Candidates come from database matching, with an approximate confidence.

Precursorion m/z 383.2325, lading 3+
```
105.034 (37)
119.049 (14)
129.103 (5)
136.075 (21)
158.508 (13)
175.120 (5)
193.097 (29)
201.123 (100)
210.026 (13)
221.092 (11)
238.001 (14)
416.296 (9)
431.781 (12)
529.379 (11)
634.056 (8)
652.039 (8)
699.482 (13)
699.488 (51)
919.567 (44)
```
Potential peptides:
#1 DLGYGLLLKR - confident
Modifications: none | Molecular formula: C53H90N14O14 | Calculated monoisotopic mass: 1146.6761 Da | Intensity explained: 70% | Bonds covered: 6 of 9 | From protein: Cytochrome bd-I ubiquinol oxidase subunit 1 (cydA, P0ABJ9) | Residues: 350-359 | Observed mass: 1146.676 Da
Annotated peaks:
immonium Y	136.075
y1	175.120
int. GY-28	193.097
a2	201.123
int. GY	221.092
y3	416.296
y7^2	431.781
y4	529.379
y6	699.488
y8	919.567

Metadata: Source species: Escherichia coli. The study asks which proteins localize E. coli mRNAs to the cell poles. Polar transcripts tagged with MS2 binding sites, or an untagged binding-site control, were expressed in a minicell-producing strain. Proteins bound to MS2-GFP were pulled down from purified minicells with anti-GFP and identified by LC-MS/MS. Recorded for this sample: strain: chi1488 (minicell-producing); material: minicells (cell poles); extract: anti-GFP pull-down of MS2-GFP-bound RNA, on-bead tryptic digest. Digestion: trypsin. Source instrument: Q Exactive Plus. Fragments with a clear isotope pattern were recalculated as singly charged ions.